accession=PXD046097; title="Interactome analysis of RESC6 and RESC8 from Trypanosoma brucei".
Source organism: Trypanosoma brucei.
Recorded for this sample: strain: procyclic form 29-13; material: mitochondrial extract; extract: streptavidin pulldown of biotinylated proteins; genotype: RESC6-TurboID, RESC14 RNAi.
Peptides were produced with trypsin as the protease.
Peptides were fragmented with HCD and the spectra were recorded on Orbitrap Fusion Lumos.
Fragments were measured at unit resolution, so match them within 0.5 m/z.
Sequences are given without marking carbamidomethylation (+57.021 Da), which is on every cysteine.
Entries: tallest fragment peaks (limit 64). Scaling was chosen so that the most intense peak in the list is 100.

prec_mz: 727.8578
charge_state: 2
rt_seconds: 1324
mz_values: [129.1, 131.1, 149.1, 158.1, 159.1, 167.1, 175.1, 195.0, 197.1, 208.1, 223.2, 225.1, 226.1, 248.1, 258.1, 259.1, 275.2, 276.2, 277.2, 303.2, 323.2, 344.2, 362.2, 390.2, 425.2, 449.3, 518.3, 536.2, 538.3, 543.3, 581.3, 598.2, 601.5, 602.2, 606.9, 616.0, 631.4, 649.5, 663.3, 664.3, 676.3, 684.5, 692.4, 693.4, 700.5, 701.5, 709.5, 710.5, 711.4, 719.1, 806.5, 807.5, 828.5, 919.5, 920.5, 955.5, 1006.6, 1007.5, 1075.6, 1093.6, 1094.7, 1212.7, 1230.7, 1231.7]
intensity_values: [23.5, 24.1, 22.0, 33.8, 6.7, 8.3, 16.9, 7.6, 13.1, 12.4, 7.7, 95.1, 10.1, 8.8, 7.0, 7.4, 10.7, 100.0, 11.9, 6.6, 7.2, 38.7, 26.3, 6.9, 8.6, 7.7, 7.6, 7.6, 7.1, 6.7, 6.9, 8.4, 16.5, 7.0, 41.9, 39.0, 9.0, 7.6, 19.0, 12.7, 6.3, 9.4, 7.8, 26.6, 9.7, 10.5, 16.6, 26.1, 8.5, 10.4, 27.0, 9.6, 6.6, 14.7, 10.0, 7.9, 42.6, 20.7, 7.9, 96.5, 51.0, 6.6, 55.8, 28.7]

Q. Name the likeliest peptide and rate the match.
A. SHHSSIISNTDTR
Confidence: 0.99

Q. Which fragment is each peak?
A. 276.2 y(2), 1093.6 y(10), 225.1 b(2), 1230.7 y(11), 1094.7 y(10) isotope, 1006.6 y(9), 606.9 y(11)-H2O++, 616.0 y(11)++, 344.2 b(3)-H2O, 1231.7 y(11) isotope, 806.5 y(7), 693.4 y(6), 362.2 b(3), 1007.5 y(9) isotope, 175.1 y(1), 919.5 y(8), 197.1 a(2), 208.1 b(2)-NH3, 719.1 p-H2O++, 920.5 y(8) isotope, 807.5 y(7) isotope, 684.5 y(12)++, 631.4 b(6)-H2O, 425.2 b(8)++, 1075.6 y(10)-H2O, 449.3 b(4), 536.2 b(5), 518.3 b(5)-H2O, 649.5 b(6), 259.1 y(2)-NH3, 538.3 y(10)-H2O++, 258.1 y(2)-H2O, 1212.7 y(11)-H2O, 676.3 y(6)-NH3